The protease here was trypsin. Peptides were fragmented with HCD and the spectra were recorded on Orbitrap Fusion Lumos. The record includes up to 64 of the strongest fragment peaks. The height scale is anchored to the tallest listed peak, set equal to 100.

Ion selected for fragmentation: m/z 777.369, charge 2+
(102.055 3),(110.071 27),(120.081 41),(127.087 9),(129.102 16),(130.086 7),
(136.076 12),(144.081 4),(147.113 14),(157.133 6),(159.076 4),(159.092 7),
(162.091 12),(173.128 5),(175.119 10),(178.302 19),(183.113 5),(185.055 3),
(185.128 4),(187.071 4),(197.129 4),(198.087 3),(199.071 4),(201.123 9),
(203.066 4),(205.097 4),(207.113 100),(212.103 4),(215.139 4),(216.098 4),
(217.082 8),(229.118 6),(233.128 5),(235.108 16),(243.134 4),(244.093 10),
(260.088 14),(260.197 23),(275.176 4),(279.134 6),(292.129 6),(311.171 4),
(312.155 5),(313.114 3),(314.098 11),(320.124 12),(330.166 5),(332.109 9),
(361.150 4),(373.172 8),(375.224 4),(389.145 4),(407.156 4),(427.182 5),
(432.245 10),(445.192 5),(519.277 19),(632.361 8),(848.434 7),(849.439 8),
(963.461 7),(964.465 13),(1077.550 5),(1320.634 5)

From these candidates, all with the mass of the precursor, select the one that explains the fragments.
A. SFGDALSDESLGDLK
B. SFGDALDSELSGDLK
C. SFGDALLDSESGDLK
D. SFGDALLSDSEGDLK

The answer is SFGDALDSELSGDLK, option B.

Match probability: 0.99
Peak identities: 102.055 E immonium, 120.081 F immonium, 129.102 y1-H2O+, 130.086 y1-NH3+, 147.113 y1+, 157.133 int. AL-CO, 159.076 int. DA-CO, 173.128 int. LS-CO, 183.113 int. LS-H2O, 185.055 int. DS-H2O, 185.128 int. AL, 187.071 int. DA, 199.071 int. SE-H2O, 201.123 int. LS, 203.066 int. DS, 205.097 int. FG, 207.113 a2+, 215.139 int. EL-CO, 217.082 int. SE, 229.118 int. LD, 235.108 b2+, 243.134 int. EL, 244.093 int. GDA, 260.088 int. SGD, 260.197 y2+, 292.129 b3+, 312.155 int. SEL-H2O, 314.098 int. DSE-H2O, 320.124 int. FGD, 330.166 int. SEL, 332.109 int. DSE, 373.172 int. LSGD, 375.224 y3+, 389.145 b4-H2O+, 407.156 b4+, 432.245 y4+, 445.192 int. LDSE, 519.277 y5+, 632.361 y6+, 848.434 y8+, 963.461 y9+